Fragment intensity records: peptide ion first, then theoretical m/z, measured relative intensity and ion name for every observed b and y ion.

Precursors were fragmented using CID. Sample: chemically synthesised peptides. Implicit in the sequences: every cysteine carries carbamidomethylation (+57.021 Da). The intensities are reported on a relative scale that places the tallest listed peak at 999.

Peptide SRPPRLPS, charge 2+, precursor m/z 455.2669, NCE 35
BEGIN PEAKS
> 203.103   90 [y(2)]
> 244.140   350 [b(2)]
> 297.677   210 [b(5)++]
> 316.187   30 [y(3)]
> 333.700   230 [y(6)++]
> 354.219   60 [b(6)++]
> 402.746   30 [b(7)++]
> 411.751   240 [y(7)++]
> 438.246   30 [b(4)]
> 472.288   20 [y(4)]
> 569.341   30 [y(5)]
> 594.347   20 [b(5)]
> 666.393   999 [y(6)]
END PEAKS

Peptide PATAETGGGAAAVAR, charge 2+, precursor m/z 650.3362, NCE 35
BEGIN PEAKS
> 246.156   103 [y(2)]
> 270.145   103 [b(3)]
> 341.182   86 [b(4)]
> 345.224   103 [y(3)]
> 416.262   138 [y(4)]
> 470.225   276 [b(5)]
> 480.249   34 [y(11)++]
> 487.299   190 [y(5)]
> 558.336   103 [y(6)]
> 566.291   86 [y(13)++]
> 571.272   258 [b(6)]
> 601.810   17 [y(14)++]
> 615.357   190 [y(7)]
> 628.294   121 [b(7)]
> 672.379   379 [y(8)]
> 685.315   34 [b(8)]
> 729.400   879 [y(9)]
> 742.337   17 [b(9)]
> 813.374   103 [b(10)]
> 830.448   999 [y(10)]
> 884.411   86 [b(11)]
> 955.448   86 [b(12)]
> 959.490   517 [y(11)]
> 1030.528   224 [y(12)]
> 1054.516   103 [b(13)]
> 1125.553   52 [b(14)]
> 1131.575   276 [y(13)]
> 1202.612   34 [y(14)]
END PEAKS

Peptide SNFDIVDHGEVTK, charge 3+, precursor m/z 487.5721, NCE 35
BEGIN PEAKS
> 202.082   100 [b(2)]
> 335.680   10 [y(6)++]
> 349.151   30 [b(3)]
> 393.193   40 [y(7)++]
> 442.727   240 [y(8)++]
> 464.178   20 [b(4)]
> 476.271   70 [y(4)]
> 499.269   280 [y(9)++]
> 533.293   10 [y(5)]
> 556.783   160 [y(10)++]
> 557.744   120 [b(10)++]
> 630.317   999 [y(11)++]
> 670.352   10 [y(6)]
> 687.338   40 [y(12)++]
END PEAKS

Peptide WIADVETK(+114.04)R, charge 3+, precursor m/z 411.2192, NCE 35
BEGIN PEAKS
> 175.119   40 [y(1)]
> 259.656   110 [y(3)++]
> 300.171   180 [b(2)]
> 324.177   40 [y(4)++]
> 371.208   20 [b(3)]
> 373.711   430 [y(5)++]
> 417.257   50 [y(2)]
> 431.225   10 [y(6)++]
> 466.743   999 [y(7)++]
> 486.235   120 [b(4)]
> 518.305   240 [y(3)]
> 523.285   230 [y(8)++]
> 529.269   20 [b(8)++]
> 585.303   70 [b(5)]
> 647.347   50 [y(4)]
> 714.346   30 [b(6)]
END PEAKS

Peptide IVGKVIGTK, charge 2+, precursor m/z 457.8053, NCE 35
BEGIN PEAKS
> 147.113   20 [y(1)]
> 213.160   160 [b(2)]
> 270.181   10 [b(3)]
> 305.182   60 [y(3)]
> 351.729   260 [y(7)++]
> 398.276   30 [b(4)]
> 401.263   410 [y(8)++]
> 418.266   50 [y(4)]
> 497.345   30 [b(5)]
> 517.334   130 [y(5)]
> 610.429   40 [b(6)]
> 645.429   30 [y(6)]
> 667.450   20 [b(7)]
> 702.451   999 [y(7)]
> 768.498   40 [b(8)]
> 801.519   80 [y(8)]
END PEAKS